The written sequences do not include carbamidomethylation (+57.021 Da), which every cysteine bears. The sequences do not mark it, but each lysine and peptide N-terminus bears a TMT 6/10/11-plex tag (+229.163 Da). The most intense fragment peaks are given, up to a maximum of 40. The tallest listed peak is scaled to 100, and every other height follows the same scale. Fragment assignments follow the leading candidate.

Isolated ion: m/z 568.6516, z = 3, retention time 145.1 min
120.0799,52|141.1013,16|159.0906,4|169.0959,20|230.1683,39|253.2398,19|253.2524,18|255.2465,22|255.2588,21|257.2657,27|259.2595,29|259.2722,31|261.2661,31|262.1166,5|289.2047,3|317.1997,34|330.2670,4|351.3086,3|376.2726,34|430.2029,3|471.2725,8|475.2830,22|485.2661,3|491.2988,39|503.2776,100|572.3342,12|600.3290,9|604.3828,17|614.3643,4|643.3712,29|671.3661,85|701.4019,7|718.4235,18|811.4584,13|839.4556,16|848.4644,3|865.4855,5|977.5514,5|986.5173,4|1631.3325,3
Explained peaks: 376.2726 y1, 491.2988 y2, 604.3828 y3, 718.4235 y4, 865.4855 y5, 317.1997 b1, 503.2776 b2, 600.3290 b3, 671.3661 b4, 839.4556 b6, 986.5173 b7, 701.4019 y4-NH3, 848.4644 y5-NH3, 485.2661 b2-H2O, 289.2047 a1, 475.2830 a2, 572.3342 a3, 643.3712 a4, 811.4584 a6, 141.1013 internal PA-CO, 169.0959 internal PA, 262.1166 internal FN, 430.2029 internal PAFN, 120.0799 immonium F, 159.0906 immonium W, 230.1683 whole tag
Potential peptides:
* SWPAPAFNLDK (confidence 99%)
Modifications: only the fixed ones
Calculated mass: 1702.9448 Da
Mass error: -7.0 ppm
Intensity explained: 73%
Organism: Mytilus galloprovincialis
Order not fixed by the main ion series: P5-A6

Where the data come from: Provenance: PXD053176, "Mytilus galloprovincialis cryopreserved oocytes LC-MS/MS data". Sample origin: Mytilus galloprovincialis. Sample conditions: material: oocytes; multiplexed conditions: seawater control, DMSO 1.5 M, ethylene glycol 1.5 M, each cryoprotectant with flash freezing or monitored slow freezing; fraction: 7. Protease: trypsin. Instrument for these spectra: LTQ Orbitrap Elite.